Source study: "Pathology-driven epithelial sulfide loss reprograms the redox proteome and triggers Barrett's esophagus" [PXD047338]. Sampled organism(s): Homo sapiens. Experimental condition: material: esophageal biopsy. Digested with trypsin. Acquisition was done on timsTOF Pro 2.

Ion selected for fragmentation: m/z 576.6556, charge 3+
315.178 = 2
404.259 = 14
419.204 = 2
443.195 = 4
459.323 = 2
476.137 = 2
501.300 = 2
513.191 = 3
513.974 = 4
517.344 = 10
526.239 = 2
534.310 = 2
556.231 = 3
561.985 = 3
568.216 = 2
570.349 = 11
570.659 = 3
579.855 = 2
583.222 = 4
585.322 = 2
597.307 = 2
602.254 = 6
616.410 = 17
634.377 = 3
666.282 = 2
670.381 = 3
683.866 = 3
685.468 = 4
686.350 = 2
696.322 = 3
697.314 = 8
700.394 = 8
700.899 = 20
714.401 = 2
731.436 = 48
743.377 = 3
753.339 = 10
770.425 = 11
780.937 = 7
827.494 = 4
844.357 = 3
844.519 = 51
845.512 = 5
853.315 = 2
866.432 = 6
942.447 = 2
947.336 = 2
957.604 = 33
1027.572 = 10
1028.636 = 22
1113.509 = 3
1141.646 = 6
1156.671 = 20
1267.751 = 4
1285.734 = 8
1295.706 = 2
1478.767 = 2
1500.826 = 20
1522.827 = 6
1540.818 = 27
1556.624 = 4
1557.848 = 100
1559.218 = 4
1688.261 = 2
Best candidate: GIGTNEQAIIDVLTKR
Probability: 0.99
PTMs: none
Precursor mass error: -7.4 ppm
Share of listed intensity explained: 65%
Neutral mass: 1726.945 Da
Order not shown by the fragments: G1-I2, E6-Q7, T14-R16
Fragment assignments: [(1557.848, "y14"), (844.519, "y7"), (731.436, "y6"), (957.604, "y8"), (1540.818, "y14-NH3"), (1028.636, "y9"), (1500.826, "y13"), (616.410, "y5"), (404.259, "y3"), (770.425, "y14-H2O 2+"), (517.344, "y4"), (1285.734, "y11"), (700.394, "y12 2+"), (866.432, "b9-H2O"), (827.494, "y7-NH3")]